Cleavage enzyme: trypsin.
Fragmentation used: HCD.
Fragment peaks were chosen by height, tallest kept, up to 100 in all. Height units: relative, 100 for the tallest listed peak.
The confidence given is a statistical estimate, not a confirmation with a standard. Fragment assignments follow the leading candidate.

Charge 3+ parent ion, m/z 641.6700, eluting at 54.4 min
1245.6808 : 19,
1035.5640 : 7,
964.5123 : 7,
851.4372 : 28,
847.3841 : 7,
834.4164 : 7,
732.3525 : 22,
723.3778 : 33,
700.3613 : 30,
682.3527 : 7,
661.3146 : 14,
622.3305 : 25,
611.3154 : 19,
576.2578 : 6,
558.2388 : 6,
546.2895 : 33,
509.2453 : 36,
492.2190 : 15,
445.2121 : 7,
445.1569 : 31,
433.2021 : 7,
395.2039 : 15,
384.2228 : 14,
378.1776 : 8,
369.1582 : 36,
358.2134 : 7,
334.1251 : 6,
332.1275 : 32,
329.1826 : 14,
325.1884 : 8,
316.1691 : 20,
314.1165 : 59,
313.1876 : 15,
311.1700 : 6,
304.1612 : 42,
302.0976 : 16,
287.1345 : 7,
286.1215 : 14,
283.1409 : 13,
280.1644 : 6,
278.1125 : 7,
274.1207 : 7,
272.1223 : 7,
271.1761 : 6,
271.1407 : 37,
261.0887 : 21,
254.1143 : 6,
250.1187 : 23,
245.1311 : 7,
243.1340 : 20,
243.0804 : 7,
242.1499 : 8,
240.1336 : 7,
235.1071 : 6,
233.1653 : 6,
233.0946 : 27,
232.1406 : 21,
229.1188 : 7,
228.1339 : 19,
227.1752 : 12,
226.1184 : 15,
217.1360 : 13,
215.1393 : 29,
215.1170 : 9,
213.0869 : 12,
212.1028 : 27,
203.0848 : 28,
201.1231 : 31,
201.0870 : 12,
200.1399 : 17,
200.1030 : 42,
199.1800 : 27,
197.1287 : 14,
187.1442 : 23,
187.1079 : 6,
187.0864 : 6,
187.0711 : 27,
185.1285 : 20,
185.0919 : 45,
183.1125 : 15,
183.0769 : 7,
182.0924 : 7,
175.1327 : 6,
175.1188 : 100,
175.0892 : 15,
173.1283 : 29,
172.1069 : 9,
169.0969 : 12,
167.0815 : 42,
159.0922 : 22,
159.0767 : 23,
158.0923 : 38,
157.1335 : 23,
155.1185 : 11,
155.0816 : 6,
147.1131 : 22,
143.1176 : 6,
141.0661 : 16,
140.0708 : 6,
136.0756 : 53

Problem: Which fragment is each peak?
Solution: y1 175.1188, y2 232.1406, y3 395.2039, y4 509.2453, y5 622.3305, y6 723.3778, y7 851.4372, y8 964.5123, y9 1035.5640, b2 261.0887, b3 332.1275, b5 576.2578, y1-NH3 158.0923, y2-NH3 215.1170, y3-NH3 378.1776, y4-NH3 492.2190, y7-NH3 834.4164, b2-H2O 243.0804, b3-H2O 314.1165, b4-H2O 445.1569, b5-H2O 558.2388, a2 233.0946, int. AQA 271.1407, int. TIN-H2O 311.1700, int. IAQ 313.1876, int. AML 316.1691, int. TIN 329.1826, int. MAM 334.1251, int. MLI 358.2134, int. IAQA 384.2228, imm(Y) 136.0756

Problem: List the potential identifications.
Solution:
1. EMAMLIAQALQTINYGR (fairly confident)

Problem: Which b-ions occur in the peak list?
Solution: b2, b3 and b5.